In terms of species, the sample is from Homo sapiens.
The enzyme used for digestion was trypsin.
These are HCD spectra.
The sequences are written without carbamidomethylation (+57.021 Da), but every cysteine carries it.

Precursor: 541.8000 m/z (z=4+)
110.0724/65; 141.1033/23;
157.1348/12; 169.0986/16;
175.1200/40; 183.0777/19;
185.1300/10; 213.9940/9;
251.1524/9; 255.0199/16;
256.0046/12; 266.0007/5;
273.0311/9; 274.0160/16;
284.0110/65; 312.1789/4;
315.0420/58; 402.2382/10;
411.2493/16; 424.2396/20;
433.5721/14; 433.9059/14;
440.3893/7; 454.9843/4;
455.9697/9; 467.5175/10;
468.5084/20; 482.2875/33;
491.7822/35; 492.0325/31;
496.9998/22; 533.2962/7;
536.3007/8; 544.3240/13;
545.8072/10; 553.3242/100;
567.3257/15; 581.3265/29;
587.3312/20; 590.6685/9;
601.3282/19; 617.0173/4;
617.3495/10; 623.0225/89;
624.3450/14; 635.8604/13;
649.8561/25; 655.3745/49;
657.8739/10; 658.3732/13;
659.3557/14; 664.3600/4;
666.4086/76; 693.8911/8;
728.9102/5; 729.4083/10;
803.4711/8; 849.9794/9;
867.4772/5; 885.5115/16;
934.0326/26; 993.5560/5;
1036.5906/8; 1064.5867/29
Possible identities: {"[Acetyl]-SAPPALQIREANAHLAAVHR": "99%"}
Source protein: Vimentin-type intermediate filament-associated coiled-coil protein (VMAC, Q2NL98)
Position in protein: 2-21
Organism: Homo sapiens
Measured neutral mass: 2163.171 Da
Order not shown by the fragments: S1-A2, L6-Q7, I8-A13
Peak labels:
110.0724/65 immonium H; 141.1033/23 int AP-CO;
157.1348/12 int AL-CO; 169.0986/16 int AP;
175.1200/40 y1; 183.0777/19 b2-H2O;
185.1300/10 int AL; 213.9940/9 unassigned;
251.1524/9 int HL; 255.0199/16 unassigned;
256.0046/12 unassigned; 266.0007/5 unassigned;
273.0311/9 unassigned; 274.0160/16 unassigned;
284.0110/65 unassigned; 312.1789/4 y2;
315.0420/58 unassigned; 402.2382/10 y7^2;
411.2493/16 y3; 424.2396/20 unassigned;
433.5721/14 unassigned; 433.9059/14 unassigned;
440.3893/7 unassigned; 454.9843/4 unassigned;
455.9697/9 unassigned; 467.5175/10 y17^4;
468.5084/20 unassigned; 482.2875/33 y4;
491.7822/35 y18^4; 492.0325/31 y18^4 M+1;
496.9998/22 unassigned; 533.2962/7 unassigned;
536.3007/8 y5-NH3; 544.3240/13 unassigned;
545.8072/10 unassigned; 553.3242/100 y5;
567.3257/15 unassigned; 581.3265/29 unassigned;
587.3312/20 unassigned; 590.6685/9 y16^3;
601.3282/19 unassigned; 617.0173/4 unassigned;
617.3495/10 unassigned; 623.0225/89 y17^3;
624.3450/14 unassigned; 635.8604/13 unassigned;
649.8561/25 unassigned; 655.3745/49 y18^3;
657.8739/10 unassigned; 658.3732/13 unassigned;
659.3557/14 unassigned; 664.3600/4 y12-NH3^2;
666.4086/76 y6; 693.8911/8 unassigned;
728.9102/5 unassigned; 729.4083/10 y13^2;
803.4711/8 y7; 849.9794/9 y15^2;
867.4772/5 unassigned; 885.5115/16 y16^2;
934.0326/26 y17^2; 993.5560/5 unassigned;
1036.5906/8 unassigned; 1064.5867/29 unassigned